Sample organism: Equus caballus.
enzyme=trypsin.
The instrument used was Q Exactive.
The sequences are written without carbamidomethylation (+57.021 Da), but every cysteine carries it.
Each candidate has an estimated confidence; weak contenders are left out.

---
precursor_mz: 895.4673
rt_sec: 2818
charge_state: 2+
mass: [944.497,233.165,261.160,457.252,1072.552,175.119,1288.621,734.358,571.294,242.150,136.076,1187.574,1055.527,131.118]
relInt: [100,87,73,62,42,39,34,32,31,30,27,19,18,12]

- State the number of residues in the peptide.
  Residue count: 15.

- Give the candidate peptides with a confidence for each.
  LFLQTDQPIYNPGQR
Match confidence: firm

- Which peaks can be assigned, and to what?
  - 136.076: imm(Y)
- 175.119: y1+
- 233.165: a2+
- 242.150: internal LQ
- 261.160: b2+
- 457.252: y4+
- 571.294: y5+
- 734.358: y6+
- 944.497: y8+
- 1055.527: y9-NH3+
- 1072.552: y9+
- 1187.574: y10+
- 1288.621: y11+

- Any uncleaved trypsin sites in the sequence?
  There are none.